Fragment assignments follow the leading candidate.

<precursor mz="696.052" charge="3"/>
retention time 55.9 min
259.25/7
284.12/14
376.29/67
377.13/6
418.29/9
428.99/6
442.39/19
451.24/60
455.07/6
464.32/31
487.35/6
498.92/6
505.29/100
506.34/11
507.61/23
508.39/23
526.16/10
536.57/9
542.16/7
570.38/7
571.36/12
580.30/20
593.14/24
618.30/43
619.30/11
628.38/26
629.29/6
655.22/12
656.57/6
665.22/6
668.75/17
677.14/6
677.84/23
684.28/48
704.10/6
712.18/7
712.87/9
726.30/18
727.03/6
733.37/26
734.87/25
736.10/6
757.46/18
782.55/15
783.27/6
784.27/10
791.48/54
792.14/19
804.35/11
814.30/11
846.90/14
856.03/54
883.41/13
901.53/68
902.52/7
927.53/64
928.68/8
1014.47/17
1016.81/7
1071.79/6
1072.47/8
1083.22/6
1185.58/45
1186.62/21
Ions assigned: y1 376.29, y2 505.29, y3 618.30, y4 733.37, y5 804.35, y6 901.53, y6(2+) 451.24, y8 1072.47, y9(2+) 580.30, y11(2+) 665.22, b2 418.29, b4 628.38, b5 757.46, b6 814.30, b7 927.53, b7(2+) 464.32, b8 1014.47, b10 1185.58, b12(2+) 677.84, b13(2+) 734.87, b14(2+) 791.48, b15(2+) 856.03, y6-H2O 883.41, y9-H2O(2+) 571.36, b8-H2O(2+) 498.92, b14-H2O(2+) 782.55, b15-H2O(2+) 846.90, b9(2+) or y8(2+) 536.57, y1 iso1 377.13, y2 iso1 506.34, y3 iso1 619.30, b4 iso1 629.29, y6 iso1 902.52, b7 iso1 928.68, b10 iso1 1186.62
Interpretation: (+229.16)-TSPIEGLSGNPADLEK(+229.16) - 0.99
Modified residues: a TMT 6/10/11-plex tag on the N-terminus and a TMT 6/10/11-plex tag on K16 | Calculated monoisotopic mass: 2085.1359 Da | Explained intensity: 73% | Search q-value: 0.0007 | Neutral mass: 2085.134 Da | Stretches of unproven order: T1-S2, P3-I4, G9-N10

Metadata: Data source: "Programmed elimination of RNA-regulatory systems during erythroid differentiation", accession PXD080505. Species listed for the study: Homo sapiens and Mus musculus. Sample details: material: sorted blood reticulocytes; method: TMT multiplexed, SPS-MS3 with FAIMS; fraction: BPRP fraction 02. Proteins were digested with trypsin. For these spectra the fragmentation method was CID. Low-resolution MS/MS; allow 0.5 m/z on fragment masses.